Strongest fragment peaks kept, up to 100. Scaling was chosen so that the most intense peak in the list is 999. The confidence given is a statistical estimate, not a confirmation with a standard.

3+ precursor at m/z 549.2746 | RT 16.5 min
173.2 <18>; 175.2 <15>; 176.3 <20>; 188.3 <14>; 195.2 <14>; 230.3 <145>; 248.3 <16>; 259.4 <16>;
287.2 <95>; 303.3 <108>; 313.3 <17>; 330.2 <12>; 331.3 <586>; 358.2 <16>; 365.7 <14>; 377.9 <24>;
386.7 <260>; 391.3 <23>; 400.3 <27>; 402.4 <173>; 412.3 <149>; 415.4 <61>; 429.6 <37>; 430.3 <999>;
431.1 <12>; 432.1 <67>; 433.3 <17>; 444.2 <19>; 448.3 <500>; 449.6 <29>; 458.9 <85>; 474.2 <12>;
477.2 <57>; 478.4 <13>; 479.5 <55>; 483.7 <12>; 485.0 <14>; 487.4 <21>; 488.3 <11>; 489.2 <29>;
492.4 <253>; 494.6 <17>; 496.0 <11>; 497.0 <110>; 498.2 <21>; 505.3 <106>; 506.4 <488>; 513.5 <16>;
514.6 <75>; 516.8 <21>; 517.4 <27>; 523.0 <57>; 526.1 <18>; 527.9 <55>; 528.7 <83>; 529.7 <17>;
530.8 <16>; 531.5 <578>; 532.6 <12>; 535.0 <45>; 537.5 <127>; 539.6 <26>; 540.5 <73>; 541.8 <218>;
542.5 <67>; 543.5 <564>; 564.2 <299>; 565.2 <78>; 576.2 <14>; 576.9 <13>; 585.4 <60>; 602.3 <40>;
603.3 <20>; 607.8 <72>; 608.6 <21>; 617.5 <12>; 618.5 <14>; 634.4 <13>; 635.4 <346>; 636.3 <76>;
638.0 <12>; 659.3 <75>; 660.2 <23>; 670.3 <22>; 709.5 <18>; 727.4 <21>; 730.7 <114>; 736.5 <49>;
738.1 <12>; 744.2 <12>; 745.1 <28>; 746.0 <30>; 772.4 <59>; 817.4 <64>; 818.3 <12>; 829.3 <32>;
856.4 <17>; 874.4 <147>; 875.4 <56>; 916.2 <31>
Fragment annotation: 477.2 -> y4; 564.2 -> y5 +S; 635.4 -> y6 +A; 772.4 -> y7 +H; 829.3 -> y8 +G; 415.4 -> y8++; 458.9 -> y9++ +S; 607.8 -> y13++; 432.1 -> b2 +(tmt)-SD; 489.2 -> b3 +G; 602.3 -> b4 +L; 659.3 -> b5 +G; 817.4 -> b7 +AS; 874.4 -> b8 +G; 506.4 -> b9++ +H; 541.8 -> b10++ +A; 736.5 -> b14++; 386.7 -> y7++ or y12+++; 543.5 -> prec-H2O+++; 433.3 -> b2 isotope; 478.4 -> y4 isotope; 565.2 -> y5 isotope; 603.3 -> b4 isotope; 636.3 -> y6 isotope; 660.2 -> b5 isotope; 818.3 -> b7 isotope; 875.4 -> b8 isotope
Interpretation: (tmt)-SDGLGASGHASSTNR
How sure: very high, 99%
Explained intensity: 37% | Bond coverage: 11 of 14 | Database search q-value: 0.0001 | From protein: BTB/POZ domain-containing protein 8 (Btbd8, D3YUB6) | Organism: Mus musculus | Observed mass: 1644.802 Da

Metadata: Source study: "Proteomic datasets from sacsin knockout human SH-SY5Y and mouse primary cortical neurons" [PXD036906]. The sample was taken from Mus musculus. Lysates acetone precipitated, reduced, alkylated, trypsin digested, TMT labelled and mixed, high pH reversed-phase fractionated into 24 concatenated fractions; nanoLC C18 on Orbitrap Fusion Lumos in SPS-MS3 mode. Protease for the digest: trypsin. Tandem mass spectra were obtained by CID. The fragment scans are low resolution (about ±0.5 m/z).